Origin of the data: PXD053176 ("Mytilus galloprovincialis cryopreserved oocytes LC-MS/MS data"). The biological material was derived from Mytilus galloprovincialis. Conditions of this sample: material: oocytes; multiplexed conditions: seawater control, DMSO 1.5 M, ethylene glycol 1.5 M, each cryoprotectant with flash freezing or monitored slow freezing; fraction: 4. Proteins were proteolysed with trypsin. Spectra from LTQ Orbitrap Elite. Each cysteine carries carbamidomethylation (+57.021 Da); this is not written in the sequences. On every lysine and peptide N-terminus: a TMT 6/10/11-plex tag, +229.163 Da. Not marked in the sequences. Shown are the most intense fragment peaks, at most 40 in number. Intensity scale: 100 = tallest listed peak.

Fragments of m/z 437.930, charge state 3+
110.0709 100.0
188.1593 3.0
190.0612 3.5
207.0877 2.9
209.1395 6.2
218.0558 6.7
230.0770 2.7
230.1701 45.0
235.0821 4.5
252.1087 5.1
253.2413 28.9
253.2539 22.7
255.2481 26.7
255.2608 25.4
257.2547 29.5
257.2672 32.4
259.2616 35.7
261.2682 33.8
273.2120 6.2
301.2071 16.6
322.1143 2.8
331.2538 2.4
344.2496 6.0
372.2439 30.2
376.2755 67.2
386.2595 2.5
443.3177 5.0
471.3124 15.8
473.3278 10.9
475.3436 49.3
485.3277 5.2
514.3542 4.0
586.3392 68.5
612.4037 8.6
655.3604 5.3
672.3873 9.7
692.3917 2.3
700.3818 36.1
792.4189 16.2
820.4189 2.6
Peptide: AAVDNHVK
Reliability: firm, 99%
Modifications: only the fixed ones | Calculated mass: 1310.7712 Da | Share of listed intensity explained: 60% | Bonds covered: 7 of 7 | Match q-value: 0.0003 | Species: Mytilus galloprovincialis | Observed mass: 1310.768 Da | Order not fixed by the main ion series: none
Ion assignments:
mz,ion
110.0709,imm(H)
586.3392,b4
376.2755,y1
475.3436,y2
230.1701,intact tag
700.3818,b5
372.2439,b2
301.2071,b1
471.3124,b3
672.3873,a5
612.4037,y3
273.2120,a1
344.2496,a2
252.1087,int. NH
443.3177,a3
230.0770,int. DN
820.4189,b6-NH3